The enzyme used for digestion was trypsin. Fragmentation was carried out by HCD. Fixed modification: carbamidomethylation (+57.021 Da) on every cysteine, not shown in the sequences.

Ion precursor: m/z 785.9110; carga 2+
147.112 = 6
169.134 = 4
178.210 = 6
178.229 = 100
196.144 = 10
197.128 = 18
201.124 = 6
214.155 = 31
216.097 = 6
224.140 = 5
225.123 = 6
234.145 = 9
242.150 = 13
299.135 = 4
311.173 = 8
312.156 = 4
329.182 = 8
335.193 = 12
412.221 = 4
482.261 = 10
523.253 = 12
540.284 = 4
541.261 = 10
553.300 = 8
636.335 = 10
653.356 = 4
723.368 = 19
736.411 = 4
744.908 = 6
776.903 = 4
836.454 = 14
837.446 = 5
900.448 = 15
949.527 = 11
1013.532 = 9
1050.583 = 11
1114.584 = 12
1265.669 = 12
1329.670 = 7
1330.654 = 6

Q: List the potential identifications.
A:
- QLSQTLISM[Oxidation]AFTSK	near certain

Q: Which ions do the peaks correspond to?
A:
| m/z | ion |
|---|---|
| 147.112 | y1 |
| 201.124 | int LS |
| 214.155 | a2 |
| 216.097 | int SQ |
| 224.140 | b2-H2O |
| 225.123 | b2-NH3 |
| 234.145 | y2 |
| 242.150 | b2 |
| 311.173 | b3-H2O |
| 312.156 | b3-NH3 |
| 329.182 | b3 |
| 335.193 | y3 |
| 482.261 | y4 |
| 541.261 | b5-NH3 |
| 553.300 | y5 |
| 636.335 | y6-CH4SO |
| 653.356 | b6-H2O |
| 723.368 | y7-CH4SO |
| 776.903 | parent-H2O^2 |
| 836.454 | y8-CH4SO |
| 900.448 | y8 |
| 1013.532 | y9 |
| 1050.583 | y10-CH4SO |
| 1114.584 | y10 |
| 1265.669 | y12-CH4SO |
| 1329.670 | y12 |

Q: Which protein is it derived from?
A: Acetyl-CoA carboxylase 1 (ACC1, Q38970), residues 1329 to 1342; it is shared, with other genes numbering 3.

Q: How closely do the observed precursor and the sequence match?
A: The mass error is +0.1 ppm, as the calculated m/z is 785.9109.

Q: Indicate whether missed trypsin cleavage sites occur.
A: Count: 0.